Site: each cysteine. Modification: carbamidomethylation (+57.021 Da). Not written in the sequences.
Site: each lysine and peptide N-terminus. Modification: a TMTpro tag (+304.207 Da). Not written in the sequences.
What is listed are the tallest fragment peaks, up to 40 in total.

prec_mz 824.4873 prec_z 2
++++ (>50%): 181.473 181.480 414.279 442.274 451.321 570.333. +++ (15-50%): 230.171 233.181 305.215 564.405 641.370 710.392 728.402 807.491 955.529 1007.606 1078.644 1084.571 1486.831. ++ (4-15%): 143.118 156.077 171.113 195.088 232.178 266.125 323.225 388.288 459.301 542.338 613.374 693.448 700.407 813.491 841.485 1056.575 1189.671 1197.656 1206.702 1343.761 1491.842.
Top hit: HQASINELK
Probability: 99%
Modifications: only the fixed ones; Formula: C60[13C]14H124N16[15N]4O21; Share of listed intensity explained: 65%; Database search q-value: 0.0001; Measured neutral mass: 1646.960 Da; Stretches of unproven order: none
Labelled peaks: b1 442.274, b2 570.333, y1 451.321, a1 414.279, cleaved tag 305.215, b3 641.370, b4 728.402, y4 807.491, b7 1084.571, b4-H2O 710.392, y2 564.405, b6 955.529, y7 1078.644, y6 1007.606, b5 841.485, b8 1197.656, a2 542.338, a7 1056.575, y8 1206.702, y3 693.448, y8-NH3 1189.671, a3 613.374, a5 813.491, a4 700.407

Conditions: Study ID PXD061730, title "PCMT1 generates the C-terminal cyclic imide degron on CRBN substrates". Species listed for the study: Homo sapiens and Mus musculus. The sample: run type: fraction series; material: hippocampus; tmt channels: wild type and Crbn knockout mice (4 each); fraction: 7. Enzyme used for proteolysis: trypsin. Fragmentation by HCD; spectra measured on Orbitrap Eclipse.